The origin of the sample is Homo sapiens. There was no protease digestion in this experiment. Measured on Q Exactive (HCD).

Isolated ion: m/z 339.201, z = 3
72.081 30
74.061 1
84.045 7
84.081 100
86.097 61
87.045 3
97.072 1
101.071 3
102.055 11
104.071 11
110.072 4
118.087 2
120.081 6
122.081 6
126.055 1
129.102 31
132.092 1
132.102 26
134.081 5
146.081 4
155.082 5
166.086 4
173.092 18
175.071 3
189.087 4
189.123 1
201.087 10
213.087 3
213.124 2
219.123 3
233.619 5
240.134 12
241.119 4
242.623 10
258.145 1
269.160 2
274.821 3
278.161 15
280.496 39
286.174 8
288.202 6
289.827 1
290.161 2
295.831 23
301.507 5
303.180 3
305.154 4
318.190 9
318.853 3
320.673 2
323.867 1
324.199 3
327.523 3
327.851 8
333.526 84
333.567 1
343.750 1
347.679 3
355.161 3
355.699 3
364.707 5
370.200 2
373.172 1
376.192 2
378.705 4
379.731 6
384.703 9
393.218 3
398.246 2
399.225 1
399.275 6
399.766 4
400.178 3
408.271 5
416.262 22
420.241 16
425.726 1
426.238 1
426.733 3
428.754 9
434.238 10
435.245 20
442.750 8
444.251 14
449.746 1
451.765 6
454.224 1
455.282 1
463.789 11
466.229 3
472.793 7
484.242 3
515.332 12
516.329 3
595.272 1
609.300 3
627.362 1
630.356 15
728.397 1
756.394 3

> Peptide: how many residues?
Number of residues: 8.

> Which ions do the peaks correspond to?
m/z 72.081: imm V
m/z 84.045: imm E-H2O
m/z 84.081: imm K-NH3
m/z 86.097: imm L/I
m/z 101.071: imm Q
m/z 102.055: imm E
m/z 132.102: y1
m/z 240.134: b2-H2O
m/z 241.119: b2-NH3
m/z 242.623: b4-NH3++
m/z 258.145: b2
m/z 288.202: y2
m/z 333.526: prec-NH3+++
m/z 355.161: int(EKD-H2O)
m/z 355.699: b6-H2O++
m/z 364.707: b6++
m/z 373.172: int(EKD)
m/z 379.731: y6++
m/z 416.262: y3
m/z 434.238: b7-NH3++
m/z 435.245: y7-H2O++
m/z 442.750: b7++
m/z 444.251: y7++
m/z 484.242: b4-NH3
m/z 515.332: y4
m/z 630.356: y5
m/z 728.397: b6

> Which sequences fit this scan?
KEKDVQRL (prob. 0.95)

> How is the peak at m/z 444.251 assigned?
Peak at m/z 444.251, assigned y7++: the last 7 residues (EKDVQRL), charge 2+.